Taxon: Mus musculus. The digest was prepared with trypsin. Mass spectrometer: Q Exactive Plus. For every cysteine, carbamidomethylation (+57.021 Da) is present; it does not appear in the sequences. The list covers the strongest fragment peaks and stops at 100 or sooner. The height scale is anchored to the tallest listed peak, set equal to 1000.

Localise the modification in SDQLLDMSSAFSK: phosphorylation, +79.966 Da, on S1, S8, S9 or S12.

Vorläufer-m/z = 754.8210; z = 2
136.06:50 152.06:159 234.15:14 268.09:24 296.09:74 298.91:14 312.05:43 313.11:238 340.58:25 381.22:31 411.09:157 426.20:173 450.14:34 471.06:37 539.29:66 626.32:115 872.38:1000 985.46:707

Looking at b3 at 411.09, y6 at 626.32 and y9 at 985.46, the match is with S1, not with S8. Agreement with b3 at 411.09, y6 at 626.32 and y9 at 985.46 is found for S1 but not for S9. On the basis of b3 at 411.09, y6 at 626.32 and y9 at 985.46, the site that fits is S1, not S12. The modification is located at S1, i.e. S[+79.9663]DQLLDMSSAFSK.

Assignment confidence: near certain, 99%
Peak identities:
y2 +SK 234.15
y3 +F 381.22
y5 +SA 539.29
y6 +S 626.32
y8 +DM 872.38
y9 +L 985.46
b3 +S[+79.9663]DQ 411.09
b3-98 313.11
b4-98 426.20